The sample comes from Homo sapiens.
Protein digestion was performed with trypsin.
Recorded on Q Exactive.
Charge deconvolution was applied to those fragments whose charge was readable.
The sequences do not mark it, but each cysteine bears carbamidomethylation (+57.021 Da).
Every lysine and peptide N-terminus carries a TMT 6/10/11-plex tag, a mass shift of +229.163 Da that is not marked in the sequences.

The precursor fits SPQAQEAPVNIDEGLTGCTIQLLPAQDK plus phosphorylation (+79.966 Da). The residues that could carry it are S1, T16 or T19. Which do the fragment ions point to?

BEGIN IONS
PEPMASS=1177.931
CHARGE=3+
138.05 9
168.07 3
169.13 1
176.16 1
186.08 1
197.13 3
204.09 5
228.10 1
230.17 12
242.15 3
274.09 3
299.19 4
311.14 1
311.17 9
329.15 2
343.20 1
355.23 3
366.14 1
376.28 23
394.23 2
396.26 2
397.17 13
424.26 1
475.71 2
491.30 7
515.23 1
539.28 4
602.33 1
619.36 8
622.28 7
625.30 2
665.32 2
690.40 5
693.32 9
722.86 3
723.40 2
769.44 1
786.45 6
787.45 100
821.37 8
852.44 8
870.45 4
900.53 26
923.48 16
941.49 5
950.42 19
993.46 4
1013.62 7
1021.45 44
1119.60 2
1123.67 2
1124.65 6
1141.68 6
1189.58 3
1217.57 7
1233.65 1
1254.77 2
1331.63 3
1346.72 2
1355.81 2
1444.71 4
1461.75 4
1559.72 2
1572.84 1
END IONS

site: S1 | peptide: S[+79.9663]PQAQEAPVNIDEGLTGCTIQLLPAQDK. S1 fits b1+ at 397.17, b6+ at 950.42 and b7+ at 1021.45; the alternative, T16, fails to. The signal assigned to b1+ at 397.17, b6+ at 950.42 and b7+ at 1021.45 is compatible with S1 and not with T19.

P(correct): 99%
What each peak is: [(169.13, "PV-CO internal"), (197.13, "PV internal"), (230.17, "cleaved tag"), (242.15, "IQ internal"), (311.14, "AQE-H2O internal"), (311.17, "PVN internal"), (329.15, "AQE internal"), (343.20, "TIQ internal"), (355.23, "IQL internal"), (376.28, "y1+"), (394.23, "y5++"), (397.17, "b1+"), (424.26, "PVNI internal"), (491.30, "y2+"), (539.28, "PVNID internal"), (602.33, "y3-NH3+"), (619.36, "y3+"), (622.28, "b3+"), (625.30, "PQAQEA internal"), (665.32, "a4+"), (690.40, "y4+"), (693.32, "b4+"), (723.40, "b5-H3PO4+"), (769.44, "y5-H2O+"), (787.45, "y5+"), (821.37, "b5+"), (852.44, "b6-H3PO4+"), (900.53, "y6+"), (923.48, "b7-H3PO4+"), (950.42, "b6+"), (993.46, "a7+"), (1013.62, "y7+"), (1021.45, "b7+"), (1119.60, "b9-H3PO4+"), (1123.67, "y8-H2O+"), (1124.65, "y8-NH3+"), (1141.68, "y8+"), (1189.58, "a9+"), (1217.57, "b9+"), (1233.65, "b10-H3PO4+"), (1254.77, "y9+"), (1331.63, "b10+"), (1346.72, "b11-H3PO4+"), (1355.81, "y10+"), (1444.71, "b11+"), (1461.75, "b12-H3PO4+"), (1559.72, "b12+")]